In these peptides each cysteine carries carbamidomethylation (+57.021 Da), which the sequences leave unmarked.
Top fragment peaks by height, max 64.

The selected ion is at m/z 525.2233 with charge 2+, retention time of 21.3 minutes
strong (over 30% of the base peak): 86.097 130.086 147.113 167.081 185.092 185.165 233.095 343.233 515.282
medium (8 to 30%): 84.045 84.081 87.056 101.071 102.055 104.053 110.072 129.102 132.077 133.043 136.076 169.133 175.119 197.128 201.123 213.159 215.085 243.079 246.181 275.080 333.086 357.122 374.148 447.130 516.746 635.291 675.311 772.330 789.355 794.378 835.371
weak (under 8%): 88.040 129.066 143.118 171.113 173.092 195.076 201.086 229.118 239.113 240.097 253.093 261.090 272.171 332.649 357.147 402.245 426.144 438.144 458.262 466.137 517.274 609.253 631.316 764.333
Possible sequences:
1) EMNCGDPVK [99%]
Theoretical neutral mass: 1048.4318 Da
Precursor mass error: +0.3 ppm
Intensity explained: 46%
Bonds covered: 7 of 8
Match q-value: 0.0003
Observed mass: 1048.432 Da
Order not fixed by the main ion series: E1-M2
Ion assignments:
84.045	imm. E-H2O
84.081	imm. K-NH3
87.056	imm. N
88.040	imm. D
102.055	a1
104.053	imm. M
129.102	y1-H2O
130.086	y1-NH3
133.043	imm. C(cam)
147.113	y1
233.095	a2
243.079	b2-H2O
246.181	y2
261.090	b2
333.086	internal CGD
343.233	y3
357.122	b3-H2O
447.130	internal NCGD
458.262	y4
515.282	y5
675.311	y6
772.330	y7-NH3
789.355	y7

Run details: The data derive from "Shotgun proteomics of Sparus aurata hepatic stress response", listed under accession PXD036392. Organism of origin: Sparus aurata. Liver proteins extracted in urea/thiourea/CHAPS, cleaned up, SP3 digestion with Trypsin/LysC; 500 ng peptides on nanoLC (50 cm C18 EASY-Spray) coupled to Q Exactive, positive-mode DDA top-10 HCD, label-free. Conditions of this sample: material: liver; trial: net handling; time: 45 days. Proteolysis was carried out with trypsin. Acquisition was done on Q Exactive.